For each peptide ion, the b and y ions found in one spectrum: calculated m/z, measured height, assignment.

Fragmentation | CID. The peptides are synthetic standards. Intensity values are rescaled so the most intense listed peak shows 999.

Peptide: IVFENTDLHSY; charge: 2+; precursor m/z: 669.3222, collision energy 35
213.1598	180	b2
269.1132	60	y2
360.2282	80	b3
406.1721	160	y3
489.2708	100	b4
519.2562	150	y4
535.2693	50	b9²⁺
563.2460	679	y9²⁺
578.7853	260	b10²⁺
603.3137	80	b5
612.7802	30	y10²⁺
634.2831	180	y5
704.3614	40	b6
735.3308	170	y6
819.3883	90	b7
849.3737	410	y7
932.4724	60	b8
978.4163	240	y8
1069.5312	90	b9
1125.4847	999	y9
1156.5634	40	b10
1224.5531	30	y10

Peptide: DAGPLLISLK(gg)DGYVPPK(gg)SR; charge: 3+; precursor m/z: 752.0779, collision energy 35
262.1510	10	y2
301.1745	30	y4²⁺
349.7008	360	y5²⁺
399.2350	40	y6²⁺
454.2296	30	b5
480.7667	10	y7²⁺
504.2889	20	y3
509.2774	20	y8²⁺
566.7909	10	y9²⁺
567.3137	120	b6
601.3416	120	y4
619.3430	20	b11²⁺
647.8537	10	b12²⁺
680.3978	180	b7
687.8599	90	y10²⁺
698.3944	999	y5
729.3854	70	b13²⁺
744.4019	20	y11²⁺
767.4298	20	b8
778.9196	120	b14²⁺
787.9179	120	y12²⁺
797.4628	120	y6
827.4460	10	b15²⁺
844.4600	140	y13²⁺
875.9724	20	b16²⁺
880.5139	40	b9
901.0020	30	y14²⁺
957.5440	30	y15²⁺
960.5261	20	y7
997.0413	40	b17²⁺
1006.0704	80	y16²⁺
1017.5476	20	y8
1034.5811	90	y17²⁺
1040.5573	10	b18²⁺
1122.6517	20	b10
1132.5746	10	y9
1237.6787	10	b11
1457.7634	20	b13
1556.8319	60	b14

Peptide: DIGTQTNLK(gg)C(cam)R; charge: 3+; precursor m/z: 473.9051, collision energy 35
229.1183	80	b2
453.2347	10	y6²⁺
517.2640	20	y7²⁺
567.7878	20	y8²⁺
596.2986	999	y9²⁺

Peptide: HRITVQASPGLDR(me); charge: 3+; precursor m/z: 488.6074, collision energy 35
189.1346	40	y1
209.1264	10	y3²⁺
286.1635	360	y5²⁺
294.1673	10	b2
304.1616	50	y2
329.6796	110	y6²⁺
368.2166	370	b6²⁺
403.7352	480	b7²⁺
417.2456	40	y3
429.2274	40	y8²⁺
447.2512	999	b8²⁺
474.2671	140	y4
508.2990	20	b4
524.2883	10	b10²⁺
529.2855	10	y10²⁺
571.3198	759	y5
580.8304	20	b11²⁺
585.8275	10	y11²⁺
607.3674	80	b5
638.3439	210	b12²⁺
658.3519	170	y6
663.8781	20	y12²⁺
729.3890	140	y7
735.4260	50	b6
806.4631	70	b7
857.4476	20	y8
893.4952	80	b8

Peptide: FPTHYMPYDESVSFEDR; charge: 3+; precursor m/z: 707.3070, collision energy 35
290.1459	30	y2
376.6823	70	y6²⁺
419.1885	100	y3
420.1983	40	y7²⁺
437.6995	20	b7²⁺
483.2350	20	b4
484.7196	10	y8²⁺
519.2311	50	b8²⁺
542.2331	20	y9²⁺
566.2569	280	y4
576.7446	100	b9²⁺
641.2659	220	b10²⁺
646.2984	40	b5
653.2889	999	y5
672.2911	250	y11²⁺
684.7819	370	b11²⁺
734.3161	400	b12²⁺
737.8114	30	y12²⁺
752.3574	170	y6
777.3389	280	b6
839.3893	150	y7
851.3663	70	b14²⁺
915.8876	60	b15²⁺
938.3964	20	y15²⁺
968.4319	60	y8
973.4011	40	b16²⁺
986.9227	10	y16²⁺
1037.4550	40	b8
1083.4589	40	y9
1152.4819	40	b9
1281.5245	20	b10
1368.5565	20	b11